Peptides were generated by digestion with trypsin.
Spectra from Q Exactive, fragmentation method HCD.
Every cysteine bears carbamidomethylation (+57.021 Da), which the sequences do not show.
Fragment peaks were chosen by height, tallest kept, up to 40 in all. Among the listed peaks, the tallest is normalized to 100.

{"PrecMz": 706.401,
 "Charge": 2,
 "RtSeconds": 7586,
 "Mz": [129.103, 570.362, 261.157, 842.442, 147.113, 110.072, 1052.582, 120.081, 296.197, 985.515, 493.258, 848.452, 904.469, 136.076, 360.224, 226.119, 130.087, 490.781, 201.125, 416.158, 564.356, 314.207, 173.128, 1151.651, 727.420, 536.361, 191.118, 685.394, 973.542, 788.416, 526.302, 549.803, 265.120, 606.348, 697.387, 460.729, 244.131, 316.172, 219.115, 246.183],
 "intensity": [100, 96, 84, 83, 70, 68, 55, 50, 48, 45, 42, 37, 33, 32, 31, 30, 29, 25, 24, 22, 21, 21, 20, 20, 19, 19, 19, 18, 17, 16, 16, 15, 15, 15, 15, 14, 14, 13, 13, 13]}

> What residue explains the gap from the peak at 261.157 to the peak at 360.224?
A gap of 99.067 fits valine (V), residue mass 99.068.

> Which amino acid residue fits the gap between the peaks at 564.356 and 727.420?
The residue mass of tyrosine (Y) is 163.063, which matches the gap of 163.064.

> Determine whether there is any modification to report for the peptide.
No, nothing to report.

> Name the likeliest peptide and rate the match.
LSLLHYDPIVNK
Estimated probability: 99%

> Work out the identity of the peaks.
110.072	imm(H)
129.103	y1-18
130.087	y1-17
136.076	imm(Y)
147.113	y1
173.128	a2
201.125	b2
244.131	y2-17
261.157	y2
296.197	b3-18
314.207	b3
360.224	y3
416.158	int(HYD)
493.258	y8^2
536.361	a5
549.803	y9^2
564.356	b5
570.362	y5
606.348	y10^2
685.394	y6
697.387	precursor-18^2
727.420	b6
842.442	b7
848.452	y7
985.515	y8
1052.582	b9
1151.651	b10

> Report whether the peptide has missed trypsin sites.
Count: 0.

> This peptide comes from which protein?
Large ribosomal subunit protein bL33m (Mrpl33, Q9CQP0), residues 41 to 52 (not unique: other genes encoding it, 1).

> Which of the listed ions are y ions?
y1, y2, y3, y5, y6, y7, y8, y9 and y10.

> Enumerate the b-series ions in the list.
b2, b3, b5, b6, b7, b9 and b10.